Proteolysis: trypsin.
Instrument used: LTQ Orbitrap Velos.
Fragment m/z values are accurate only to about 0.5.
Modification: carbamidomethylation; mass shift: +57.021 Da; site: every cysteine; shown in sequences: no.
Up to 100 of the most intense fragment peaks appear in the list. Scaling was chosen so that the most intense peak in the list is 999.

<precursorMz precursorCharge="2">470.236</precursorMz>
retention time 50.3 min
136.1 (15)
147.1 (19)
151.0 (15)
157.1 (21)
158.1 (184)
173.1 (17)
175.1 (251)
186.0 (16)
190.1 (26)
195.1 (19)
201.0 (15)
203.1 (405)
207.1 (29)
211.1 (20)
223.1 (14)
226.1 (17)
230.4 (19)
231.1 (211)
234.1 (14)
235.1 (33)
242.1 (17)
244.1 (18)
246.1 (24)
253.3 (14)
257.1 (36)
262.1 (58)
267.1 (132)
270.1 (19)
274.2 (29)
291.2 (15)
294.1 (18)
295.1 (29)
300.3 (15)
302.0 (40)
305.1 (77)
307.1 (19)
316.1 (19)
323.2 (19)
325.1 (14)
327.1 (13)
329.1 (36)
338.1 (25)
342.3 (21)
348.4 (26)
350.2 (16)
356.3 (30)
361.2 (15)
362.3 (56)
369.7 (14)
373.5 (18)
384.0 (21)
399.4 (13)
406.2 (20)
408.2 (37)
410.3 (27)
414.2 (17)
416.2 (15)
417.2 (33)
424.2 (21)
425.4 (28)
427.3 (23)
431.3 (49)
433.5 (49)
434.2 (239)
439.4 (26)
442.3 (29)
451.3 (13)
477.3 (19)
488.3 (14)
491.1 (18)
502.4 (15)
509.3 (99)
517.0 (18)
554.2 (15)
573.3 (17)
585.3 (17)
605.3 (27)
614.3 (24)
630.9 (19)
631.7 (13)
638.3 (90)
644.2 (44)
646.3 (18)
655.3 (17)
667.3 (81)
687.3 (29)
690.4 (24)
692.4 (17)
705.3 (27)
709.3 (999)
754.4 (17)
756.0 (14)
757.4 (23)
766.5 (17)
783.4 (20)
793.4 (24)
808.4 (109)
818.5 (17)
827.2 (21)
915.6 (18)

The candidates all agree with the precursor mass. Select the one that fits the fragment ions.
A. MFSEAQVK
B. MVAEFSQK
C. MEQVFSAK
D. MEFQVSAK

Option: B; peptide: MVAEFSQK. Number of matched b and y ions: 5 for A, 10 for B, 5 for C and 7 for D.

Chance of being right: 99%
Peak identities:
203.1	a2
231.1	b2
257.1	y2-H2O
274.2	a3
362.3	y3
431.3	b4
509.3	y4
638.3	y5
709.3	y6
793.4	b7
808.4	y7